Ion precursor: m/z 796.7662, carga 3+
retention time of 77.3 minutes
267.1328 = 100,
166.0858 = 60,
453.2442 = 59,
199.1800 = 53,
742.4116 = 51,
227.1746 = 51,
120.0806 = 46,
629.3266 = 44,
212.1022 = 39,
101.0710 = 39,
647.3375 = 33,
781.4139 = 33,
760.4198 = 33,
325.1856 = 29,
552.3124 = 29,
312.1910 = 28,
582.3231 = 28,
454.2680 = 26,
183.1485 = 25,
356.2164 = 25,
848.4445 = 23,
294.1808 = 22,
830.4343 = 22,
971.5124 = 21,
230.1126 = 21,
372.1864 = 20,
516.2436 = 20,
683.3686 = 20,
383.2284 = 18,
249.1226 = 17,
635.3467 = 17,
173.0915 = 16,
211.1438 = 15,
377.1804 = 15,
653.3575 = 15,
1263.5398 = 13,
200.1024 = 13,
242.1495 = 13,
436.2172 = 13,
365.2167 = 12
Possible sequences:
1) ILEFGSIPNLQVTQPITAAQTF: 90%
Modifications: none
Share of listed intensity explained: 87%
Source protein: Small ribosomal subunit protein eS17 (LOC116303643, A0A6P8IRT2)
Termini: one end was not made by the enzyme
Stretches of unproven order: F4-S6, P8-N9, L10-Q14, P15-Q20
Annotation: 101.0710 is imm(Q), 120.0806 is imm(F), 166.0858 is y1, 173.0915 is int. TA, 183.1485 is int. IP-CO, 199.1800 is a2, 200.1024 is int. AQ, 211.1438 is int. IP, 212.1022 is int. PN, 227.1746 is b2, 230.1126 is int. TQ, 242.1495 is int. LQ, 249.1226 is y2-H2O, 267.1328 is y2, 294.1808 is int. PIT-H2O, 312.1910 is int. PIT, 325.1856 is int. IPN, 356.2164 is b3, 372.1864 is int. TAAQ, 377.1804 is y3-H2O, 383.2284 is int. PITA, 453.2442 is int. PNLQ, 552.3124 is int. PNLQV, 582.3231 is int. PITAAQ, 629.3266 is b6-H2O, 647.3375 is b6, 653.3575 is int. PNLQVT, 742.4116 is b7-H2O, 760.4198 is b7, 830.4343 is y8-H2O, 848.4445 is y8, 971.5124 is b9

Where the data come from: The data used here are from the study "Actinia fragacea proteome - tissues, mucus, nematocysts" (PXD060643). The biological source of the sample is Actinia fragacea. Proteolysis was carried out with trypsin. Which instrument? Q Exactive HF.